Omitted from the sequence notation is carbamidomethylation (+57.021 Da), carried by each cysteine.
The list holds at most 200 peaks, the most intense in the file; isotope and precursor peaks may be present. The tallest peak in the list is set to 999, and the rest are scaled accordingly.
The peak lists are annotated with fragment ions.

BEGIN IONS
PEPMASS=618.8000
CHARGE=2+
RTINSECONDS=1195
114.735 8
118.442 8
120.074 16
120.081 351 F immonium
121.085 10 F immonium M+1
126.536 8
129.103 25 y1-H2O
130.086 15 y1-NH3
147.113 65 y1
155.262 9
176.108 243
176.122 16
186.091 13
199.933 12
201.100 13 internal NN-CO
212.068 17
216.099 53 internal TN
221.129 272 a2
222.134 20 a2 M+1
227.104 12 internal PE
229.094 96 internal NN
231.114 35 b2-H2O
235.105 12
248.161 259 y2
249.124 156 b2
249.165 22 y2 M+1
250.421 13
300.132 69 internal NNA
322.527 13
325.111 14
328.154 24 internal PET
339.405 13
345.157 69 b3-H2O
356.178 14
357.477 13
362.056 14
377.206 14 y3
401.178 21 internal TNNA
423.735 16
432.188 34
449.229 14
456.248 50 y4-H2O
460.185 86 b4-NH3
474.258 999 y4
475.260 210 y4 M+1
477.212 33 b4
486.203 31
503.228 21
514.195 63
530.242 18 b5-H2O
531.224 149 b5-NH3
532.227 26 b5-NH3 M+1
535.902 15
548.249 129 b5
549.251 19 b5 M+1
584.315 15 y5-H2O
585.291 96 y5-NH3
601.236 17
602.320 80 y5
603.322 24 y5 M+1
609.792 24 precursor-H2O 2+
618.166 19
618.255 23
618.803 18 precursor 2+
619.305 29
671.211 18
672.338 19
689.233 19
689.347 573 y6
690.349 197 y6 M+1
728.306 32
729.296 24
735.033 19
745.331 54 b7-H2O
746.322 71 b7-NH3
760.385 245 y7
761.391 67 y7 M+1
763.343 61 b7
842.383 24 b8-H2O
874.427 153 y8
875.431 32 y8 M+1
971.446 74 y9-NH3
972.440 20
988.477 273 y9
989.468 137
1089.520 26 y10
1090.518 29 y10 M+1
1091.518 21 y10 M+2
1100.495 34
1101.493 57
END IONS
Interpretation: FTNNASQPETK
Probability: 99%
Other candidates: none found
Molecular formula: C52H81N15O20
Theoretical neutral mass: 1235.5782 Da
Precursor mass error: +5.8 ppm
Source protein: Carboxypeptidase D (CPD, O75976)
Protein's organism: Homo sapiens
Precursor neutral mass: 1235.585 Da
Stretches of unproven order: none

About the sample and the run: The sample is from Homo sapiens. Fragmentation = HCD.